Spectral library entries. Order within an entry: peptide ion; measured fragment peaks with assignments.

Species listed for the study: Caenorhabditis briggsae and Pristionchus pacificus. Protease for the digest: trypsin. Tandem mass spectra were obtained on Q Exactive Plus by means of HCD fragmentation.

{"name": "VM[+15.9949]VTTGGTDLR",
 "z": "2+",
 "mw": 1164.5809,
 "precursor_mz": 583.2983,
 "data": [[84.05, 57], [84.08, 94], [86.10, 327, "imm. L/I"], [96.46, 70], [98.10, 83], [101.07, 69], [110.07, 87], [114.04, 63], [120.08, 253], [127.09, 92], [129.10, 149], [130.07, 70], [136.08, 600], [143.12, 278], [147.11, 127], [155.08, 66], [155.12, 82], [161.09, 50], [166.07, 62], [166.09, 686], [173.13, 62], [175.12, 226, "y1"], [178.05, 51], [183.11, 132, "b2-CH4SO"], [183.15, 62], [201.12, 89], [211.11, 175], [219.12, 101, "a2"], [226.16, 286], [230.08, 253], [235.14, 107], [244.17, 54], [247.11, 999, "b2"], [251.10, 53], [254.15, 435], [263.14, 59], [283.14, 362], [288.20, 353, "y2"], [289.16, 95], [311.14, 74], [346.18, 165, "b3"], [418.18, 68], [442.24, 101], [447.23, 60, "b4"], [451.73, 80, "y9-NH3++"], [457.23, 292], [533.76, 73, "y10++"], [551.30, 274, "p-CH4SO++"], [551.79, 58], [573.73, 145], [574.29, 67, "p-H2O++"], [618.32, 233, "y6"], [619.32, 132], [658.33, 119], [703.33, 60], [719.37, 315, "y7"], [789.37, 155], [820.42, 551, "y8"], [849.46, 278], [853.37, 156], [854.37, 179], [913.28, 56], [913.46, 784], [919.48, 799, "y9"]]}
Certainty: confident, 99%

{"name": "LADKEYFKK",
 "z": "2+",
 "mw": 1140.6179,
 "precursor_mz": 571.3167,
 "data": [[84.04, 74, "imm. E-H2O"], [84.08, 448, "imm. K-NH3"], [86.09, 60], [86.10, 832, "imm. L/I"], [96.47, 62], [101.11, 47, "imm. K"], [110.07, 154], [129.09, 50], [129.10, 999, "y1-H2O"], [130.09, 326, "y1-NH3"], [147.11, 870, "y1"], [157.13, 464, "a2"], [175.12, 119], [185.13, 299, "b2"], [226.12, 82], [244.13, 89, "int. DK"], [244.17, 96], [258.14, 51, "int. KE"], [275.21, 125, "y2"], [275.81, 42], [276.17, 47, "int. FK"], [300.16, 127, "b3"], [404.74, 65], [405.24, 85], [421.74, 75, "y6++"], [428.25, 44, "b4"], [478.75, 65], [479.26, 389, "y7++"], [506.27, 72, "y8-NH3++"], [507.27, 76], [514.77, 471, "y8++"], [535.33, 49], [536.25, 49], [539.28, 45, "b5-H2O"], [539.79, 80], [543.57, 79], [543.91, 72], [544.24, 55], [549.25, 62], [549.58, 83], [553.34, 165], [556.78, 127], [557.29, 139, "b5"], [560.53, 47], [561.78, 81], [562.31, 295, "p-H2O++"], [562.80, 141, "p-NH3++"], [564.90, 110], [565.24, 118], [565.56, 54], [585.34, 92, "y4"], [666.41, 49], [714.38, 197, "y5"], [720.35, 121, "b6"], [754.34, 70], [811.40, 72], [842.48, 114, "y6"], [867.43, 192, "b7"], [957.51, 339, "y7"], [995.52, 156, "b8"], [1013.51, 84], [1019.50, 47], [1028.54, 131, "y8"], [1076.61, 51]]}
Certainty: confident, 99%

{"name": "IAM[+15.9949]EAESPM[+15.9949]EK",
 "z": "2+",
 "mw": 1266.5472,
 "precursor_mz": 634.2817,
 "data": [[89.71, 49], [96.47, 59], [104.05, 48], [110.07, 54], [120.05, 196], [129.10, 206, "y1-H2O"], [130.09, 46, "y1-NH3"], [138.06, 240], [147.11, 196, "y1"], [155.08, 65], [157.13, 519, "a2"], [185.13, 619, "b2"], [202.05, 278], [219.08, 302, "int. AM[+15.9949]"], [249.09, 153, "int. M[+15.9949]E-CO"], [259.07, 110, "int. M[+15.9949]E-H2O"], [268.17, 109, "b3-CH4SO"], [276.15, 74, "y2"], [277.09, 560, "int. M[+15.9949]E"], [284.12, 56], [332.16, 559, "b3"], [348.12, 439, "int. AM[+15.9949]E"], [374.14, 48], [376.12, 82], [419.16, 204, "int. AM[+15.9949]EA"], [433.21, 49, "a4"], [456.24, 114, "y4-CH4SO"], [461.21, 260, "b4"], [468.25, 62, "b5-CH4SO"], [477.17, 77, "int. M[+15.9949]EAE"], [478.22, 44], [504.25, 75, "a5"], [510.22, 438, "y9-CH4SO++"], [520.24, 593, "y4"], [524.21, 122], [532.24, 131, "b5"], [533.21, 142, "y9-H2O++"], [542.22, 991, "y9++"], [543.28, 79, "y5-CH4SO"], [545.74, 245, "y10-CH4SO++"], [548.20, 82], [568.73, 97, "y10-H2O++"], [570.28, 82], [577.74, 350, "y10++"], [593.27, 97], [602.28, 412, "p-CH4SO++"], [607.28, 757, "y5"], [625.27, 89, "p-H2O++"], [661.28, 68], [672.32, 104, "y6-CH4SO"], [718.31, 135, "y6-H2O"], [736.32, 782, "y6"], [736.45, 48], [743.36, 162, "y7-CH4SO"], [807.36, 999, "y7"], [872.40, 228, "y8-CH4SO"], [918.39, 212, "y8-H2O"], [936.40, 977, "y8"], [938.39, 79], [1019.43, 174], [1038.45, 68], [1083.44, 357, "y9"], [1090.47, 108], [1154.48, 240, "y10"]]}
Certainty: confident, 99%

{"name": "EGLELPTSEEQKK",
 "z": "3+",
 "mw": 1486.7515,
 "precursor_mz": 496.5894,
 "data": [[120.08, 42], [129.10, 97, "y1-H2O"], [143.12, 754], [147.11, 77, "y1"], [157.13, 71], [159.11, 117], [169.06, 63, "b2-H2O"], [171.11, 557], [173.13, 218], [175.12, 71], [185.13, 121], [187.07, 70, "b2"], [187.11, 53], [197.13, 48], [199.11, 54], [201.12, 142], [215.14, 119], [243.13, 172], [244.13, 49], [245.08, 41], [254.15, 209], [258.11, 42], [272.16, 91, "a3"], [282.15, 111, "b3-H2O"], [284.20, 91], [300.16, 37, "b3"], [325.22, 46], [327.70, 153], [336.71, 71], [353.22, 62], [360.24, 38], [363.22, 122], [385.25, 46, "y3-H2O"], [410.24, 37], [411.19, 162, "b4-H2O"], [412.75, 298], [425.22, 44, "y7++"], [464.74, 74, "y8-H2O++"], [472.29, 387], [473.75, 999, "y8++"], [530.29, 249, "y9++"], [532.27, 119], [567.79, 290], [571.36, 136], [585.80, 156, "y10-H2O++"], [594.81, 87, "y10++"], [603.31, 327], [631.39, 81], [632.38, 63], [638.33, 84], [659.85, 177], [672.40, 397], [732.44, 69], [743.44, 113], [748.38, 127, "y6"], [791.41, 67], [808.43, 93], [819.47, 114], [849.43, 95, "y7"], [892.47, 50], [946.48, 120, "y8"], [948.51, 62], [1063.54, 43], [1134.59, 37]]}
Certainty: fairly confident, 90%

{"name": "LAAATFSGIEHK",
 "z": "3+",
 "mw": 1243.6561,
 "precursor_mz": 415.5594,
 "data": [[86.10, 918, "imm. L/I"], [110.07, 37, "imm. H"], [115.09, 112, "int. AA-CO"], [120.08, 207, "imm. F"], [129.10, 43, "y1-H2O"], [130.09, 24, "y1-NH3"], [131.08, 29], [136.08, 232], [143.08, 173, "int. AA"], [147.11, 62, "y1"], [157.13, 999, "a2"], [169.10, 28], [173.09, 40, "int. AT"], [173.13, 29], [175.12, 51], [185.13, 358, "b2"], [201.12, 38], [204.13, 84], [214.12, 40, "int. AAA"], [216.10, 46], [216.12, 26], [221.13, 72, "int. TF-CO"], [226.12, 31, "int. AAT-H2O"], [235.14, 88], [244.13, 56, "int. AAT"], [249.12, 27, "int. TF"], [284.17, 75, "y2"], [296.62, 49], [315.17, 27, "int. AAAT"], [317.22, 65], [317.63, 70], [329.18, 89], [335.68, 35, "y6++"], [339.64, 52], [349.18, 28], [370.65, 40], [378.15, 118], [399.16, 157], [409.21, 40, "y7++"], [413.21, 31, "y3"], [421.17, 76], [430.30, 41], [432.86, 33], [442.27, 28], [450.73, 39, "y8-H2O++"], [451.87, 93], [459.74, 72, "y8++"], [466.54, 134], [486.25, 27, "y9-H2O++"], [495.26, 49, "y9++"], [500.55, 66], [506.22, 314], [514.90, 53], [515.23, 72], [520.90, 185], [521.77, 26, "y10-H2O++"], [530.77, 52, "y10++"], [583.32, 91, "y5"], [645.39, 438], [670.35, 166, "y6"], [702.34, 173], [817.42, 108, "y7"], [918.47, 77, "y8"], [989.50, 32, "y9"]]}
Certainty: confident, 99%

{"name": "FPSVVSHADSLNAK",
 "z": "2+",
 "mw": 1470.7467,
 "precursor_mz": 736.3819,
 "data": [[120.08, 291, "imm. F"], [129.10, 325, "y1-H2O"], [130.09, 116, "y1-NH3"], [136.08, 169], [147.11, 267, "y1"], [160.04, 87], [175.12, 152], [185.09, 100, "int. PS"], [187.11, 91, "int. SV"], [217.13, 414, "a2"], [218.15, 274, "y2"], [245.13, 305, "b2"], [249.16, 75], [266.15, 139, "int. PSV-H2O"], [276.02, 65], [284.16, 129, "int. PSV"], [314.15, 225, "b3-H2O"], [315.16, 76, "y3-NH3"], [332.16, 216, "b3"], [332.19, 184, "y3"], [345.22, 302], [383.23, 178, "int. PSVV"], [385.22, 82], [389.97, 68], [403.24, 194, "a4"], [413.22, 279, "b8++"], [431.23, 203, "b4"], [445.28, 64, "y4"], [471.74, 114, "y9++"], [486.79, 64], [502.30, 124, "a5"], [521.27, 98, "y10++"], [530.30, 173, "b5"], [532.31, 291, "y5"], [554.28, 77], [570.81, 148, "y11++"], [571.32, 112], [605.32, 68, "y12-H2O++"], [605.82, 128, "y12-NH3++"], [614.32, 350, "y12++"], [617.32, 72, "b6"], [618.81, 60, "b12-H2O++"], [627.81, 155, "b12++"], [647.34, 147, "y6"], [653.84, 61, "y13-H2O++"], [654.34, 115, "y13-NH3++"], [655.32, 79], [662.85, 999, "y13++"], [706.35, 87], [718.37, 362, "y7"], [727.38, 397, "p-H2O++"], [754.39, 81, "b7"], [761.38, 104], [825.42, 74, "b8"], [855.43, 268, "y8"], [940.45, 163, "b9"], [942.46, 874, "y9"], [1037.52, 100], [1041.54, 682, "y10"], [1122.57, 66, "b11-H2O"], [1140.59, 197, "b11"], [1227.64, 436, "y12"], [1254.61, 100, "b12"], [1325.65, 184, "b13"]]}
Certainty: confident, 99%